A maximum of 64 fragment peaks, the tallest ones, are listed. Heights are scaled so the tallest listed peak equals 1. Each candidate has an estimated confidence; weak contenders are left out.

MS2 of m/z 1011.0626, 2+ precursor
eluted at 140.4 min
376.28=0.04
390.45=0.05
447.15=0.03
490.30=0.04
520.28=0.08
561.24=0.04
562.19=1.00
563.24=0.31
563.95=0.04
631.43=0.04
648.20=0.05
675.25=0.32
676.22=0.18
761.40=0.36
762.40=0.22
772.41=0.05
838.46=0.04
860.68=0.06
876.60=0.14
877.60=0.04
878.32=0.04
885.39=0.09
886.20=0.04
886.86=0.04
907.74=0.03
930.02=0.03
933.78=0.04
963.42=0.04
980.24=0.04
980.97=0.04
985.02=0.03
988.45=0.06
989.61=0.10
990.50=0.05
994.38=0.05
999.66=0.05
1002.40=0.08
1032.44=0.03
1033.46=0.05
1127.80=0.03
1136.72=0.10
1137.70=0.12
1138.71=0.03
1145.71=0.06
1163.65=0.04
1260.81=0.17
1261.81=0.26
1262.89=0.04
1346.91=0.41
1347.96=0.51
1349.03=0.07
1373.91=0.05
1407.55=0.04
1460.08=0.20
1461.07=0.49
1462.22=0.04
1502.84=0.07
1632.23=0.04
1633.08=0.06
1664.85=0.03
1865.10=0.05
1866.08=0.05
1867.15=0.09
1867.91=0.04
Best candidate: [TMT6plex]-C[Carbamidomethyl]GDIPIFLDLQGSK[TMT6plex] (very high, 99%)
Molecular formula: C85[13C]8H151N19[15N]2O26S
Calculated mass: 2020.1069 Da
Error: +1.9 ppm
Explained intensity: 60%
Bonds covered: 12 of 13
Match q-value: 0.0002
Organism: Paratrimastix pyriformis
Observed mass: 2020.111 Da
Annotated peaks: b(3) (562.19); y(10) (1346.91); y(5) (761.40); b(4) (675.25); b(3)+i (563.24); y(5)+i (762.40); y(11) (1460.08); b(4)+i (676.22); b(9) (1260.81); y(6) (876.60); y(8) (1136.72); y(7) (989.61); b(6) (885.39); y(3) (520.28); p-H2O²⁺ (1002.40); b(8) (1145.71); b(1) (390.45); y(7)+i (990.50); b(10) (1373.91); b(5) (772.41); y(6)+i (877.60); y(4)-NH3 (631.43); y(1) (376.28); b(6)+i (886.20); b(2) (447.15); b(7) (1032.44); b(8)-H2O (1127.80)

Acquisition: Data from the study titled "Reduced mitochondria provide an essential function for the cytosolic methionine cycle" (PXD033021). The sample material stems from Paratrimastix pyriformis. Sample conditions: material: cells; tmt channels: differential centrifugation subcellular fractions (LOPIT). Digest: trypsin. Instrument: Orbitrap Fusion (fragmentation by CID). Fragment masses are of low resolution, good to about 0.5 m/z.